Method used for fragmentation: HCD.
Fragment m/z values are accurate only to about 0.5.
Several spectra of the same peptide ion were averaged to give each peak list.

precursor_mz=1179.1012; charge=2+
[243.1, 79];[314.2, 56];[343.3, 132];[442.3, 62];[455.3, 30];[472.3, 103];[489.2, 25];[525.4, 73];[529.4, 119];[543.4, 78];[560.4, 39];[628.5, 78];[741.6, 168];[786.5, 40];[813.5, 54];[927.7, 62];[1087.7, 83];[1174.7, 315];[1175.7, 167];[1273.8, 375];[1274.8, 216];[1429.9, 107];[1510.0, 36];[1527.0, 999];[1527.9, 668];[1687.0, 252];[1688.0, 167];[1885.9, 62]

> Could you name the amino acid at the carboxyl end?
R = arginine.

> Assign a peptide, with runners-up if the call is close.
TQLEAQC[Carbamidomethyl]PGVVSC[Carbamidomethyl]ADIVVLAAR (near certain)

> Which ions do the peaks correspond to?
529.4 [y5]; 628.5 [y6]; 741.6 [y7]; 927.7 [y9]; 1087.7 [y10]; 1174.7 [y11]; 1273.8 [y12]; 1429.9 [y14]; 1527.0 [y15]; 1687.0 [y16]; 1885.9 [y18]; 343.3 [b3]; 472.3 [b4]; 543.4 [b5]; 1510.0 [y15-NH3]; 455.3 [b4-NH3]; 525.4 [b5-H2O]; 813.5 [b7-H2O]; 1175.7 [y11 isotope]; 1274.8 [y12 isotope]; 1527.9 [y15 isotope]; 1688.0 [y16 isotope]

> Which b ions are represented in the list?
b3, b4 and b5.

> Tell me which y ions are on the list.
y5, y6, y7, y9, y10, y11, y12, y14, y15, y16 and y18.